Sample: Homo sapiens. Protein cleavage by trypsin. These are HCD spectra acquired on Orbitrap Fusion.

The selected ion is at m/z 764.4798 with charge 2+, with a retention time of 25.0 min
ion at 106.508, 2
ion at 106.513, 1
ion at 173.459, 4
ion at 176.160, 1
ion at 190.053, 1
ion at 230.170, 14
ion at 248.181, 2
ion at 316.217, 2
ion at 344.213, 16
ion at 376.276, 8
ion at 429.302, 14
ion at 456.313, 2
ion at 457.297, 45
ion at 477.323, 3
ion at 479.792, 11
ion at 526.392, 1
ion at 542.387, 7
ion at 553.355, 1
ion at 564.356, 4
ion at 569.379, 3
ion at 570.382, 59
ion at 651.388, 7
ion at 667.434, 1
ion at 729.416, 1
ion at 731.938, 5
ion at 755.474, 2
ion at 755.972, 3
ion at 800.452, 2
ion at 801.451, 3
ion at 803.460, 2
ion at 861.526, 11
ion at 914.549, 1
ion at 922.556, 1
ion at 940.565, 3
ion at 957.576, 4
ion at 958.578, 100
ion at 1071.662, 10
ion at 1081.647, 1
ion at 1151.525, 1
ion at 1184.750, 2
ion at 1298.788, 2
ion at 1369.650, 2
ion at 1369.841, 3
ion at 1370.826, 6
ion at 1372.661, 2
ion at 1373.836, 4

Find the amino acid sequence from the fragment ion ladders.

The 2+ precursor at m/z 764.4798 corresponds to a neutral mass of 1526.945 Da.

y ladder, read from the C-terminal end, beginning with water plus a proton (19.018):
y1 376.276: +357.258 = K(+229.16)
y2 477.323: +101.047 = T
y3 564.356: +87.033 = S
y4 651.388: +87.032 = S
y6 861.526: +210.138 = a gap (could be L/I + P, in either order)
y7 958.578: +97.052 = P
y8 1071.662: +113.084 = L/I
y9 1184.750: +113.088 = L/I
Interval from the last y ion to the full peptide (MH+): 343.20 = N with the terminal +229.16

Here is the b series, read from the N-terminus and starting from a proton (1.007):
b1 344.213: +343.206 = N with the terminal +229.16
b2 457.297: +113.084 = L/I
b3 570.382: +113.085 = L/I
b4 667.434: +97.052 = P

Partial sequence: (+229.16)-NLLP[gap 210.138]SSTK(+229.16). L is written for L/I.

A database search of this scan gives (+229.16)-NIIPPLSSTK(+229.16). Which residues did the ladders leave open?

- PL: calculated 210.137, observed 210.138
Calculated mass 1526.944 Da; observed 1526.945 Da.

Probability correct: 99%
Marked peaks: {"230.170": "intact tag", "316.217": "a1", "344.213": "b1", "376.276": "y1", "429.302": "a2", "457.297": "b2", "477.323": "y2", "479.792": "y7(2+)", "542.387": "a3", "553.355": "b3-17", "564.356": "y3", "570.382": "b3", "651.388": "y4", "667.434": "b4", "755.474": "precursor-18(2+)", "755.972": "precursor-17(2+)", "861.526": "y6", "940.565": "y7-18", "958.578": "y7", "1071.662": "y8", "1184.750": "y9"}